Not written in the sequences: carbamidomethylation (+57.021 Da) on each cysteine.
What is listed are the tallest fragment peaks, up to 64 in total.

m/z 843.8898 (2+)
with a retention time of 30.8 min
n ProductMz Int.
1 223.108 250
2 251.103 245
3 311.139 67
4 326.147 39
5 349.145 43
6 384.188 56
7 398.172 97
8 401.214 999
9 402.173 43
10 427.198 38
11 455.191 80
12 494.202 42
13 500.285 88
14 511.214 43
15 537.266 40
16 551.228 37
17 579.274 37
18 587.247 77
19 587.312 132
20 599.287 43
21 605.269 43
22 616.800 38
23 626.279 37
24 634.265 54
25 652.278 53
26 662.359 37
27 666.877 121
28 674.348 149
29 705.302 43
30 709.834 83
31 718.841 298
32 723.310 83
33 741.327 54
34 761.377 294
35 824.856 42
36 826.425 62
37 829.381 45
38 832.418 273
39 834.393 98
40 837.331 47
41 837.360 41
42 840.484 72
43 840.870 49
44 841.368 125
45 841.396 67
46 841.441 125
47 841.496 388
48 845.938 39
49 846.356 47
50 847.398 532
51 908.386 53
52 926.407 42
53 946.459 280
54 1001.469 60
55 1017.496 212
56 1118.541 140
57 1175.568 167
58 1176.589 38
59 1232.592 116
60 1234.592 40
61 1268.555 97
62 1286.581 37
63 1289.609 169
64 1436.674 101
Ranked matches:
1) SYFGGGTANASSSVPER [confident, 99%]
Mods: none; Intensity explained: 66%; Cleavage: one end was not made by the enzyme; Order taken from the database: S1-Y2, P15-R17
Matched peaks:
* 401.21 = y3
* 718.84 = y15²⁺
* 761.38 = y7
* 946.46 = y9
* 832.42 = y8
* 223.11 = a2
* 251.10 = b2
* 1017.50 = y10
* 1289.61 = y14
* 1175.57 = y12
* 674.35 = y6
* 1118.54 = y11
* 587.31 = y5
* 1232.59 = y13
* 1436.67 = y15
* 1268.56 = b14-H2O
* 398.17 = b3
* 500.29 = y4
* 709.83 = y15-H2O²⁺
* 723.31 = b8-H2O
* 455.19 = b4
* 311.14 = int YF
* 384.19 = y3-NH3
* 741.33 = b8
* 908.39 = b10-H2O
* 652.28 = b7-H2O
* 926.41 = b10
* 494.20 = b5-H2O
* 837.36 = b9-H2O
* 616.80 = y13²⁺
* 427.20 = a4
* 551.23 = b6-H2O
* 1286.58 = b14
* 579.27 = y12-H2O²⁺

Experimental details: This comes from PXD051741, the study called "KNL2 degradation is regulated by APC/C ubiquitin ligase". Organism of origin: Arabidopsis thaliana. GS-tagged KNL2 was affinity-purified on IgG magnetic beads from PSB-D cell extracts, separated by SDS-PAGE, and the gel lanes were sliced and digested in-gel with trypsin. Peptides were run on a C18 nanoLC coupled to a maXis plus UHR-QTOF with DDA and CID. Cleavage enzyme: trypsin. Instrument: maXis.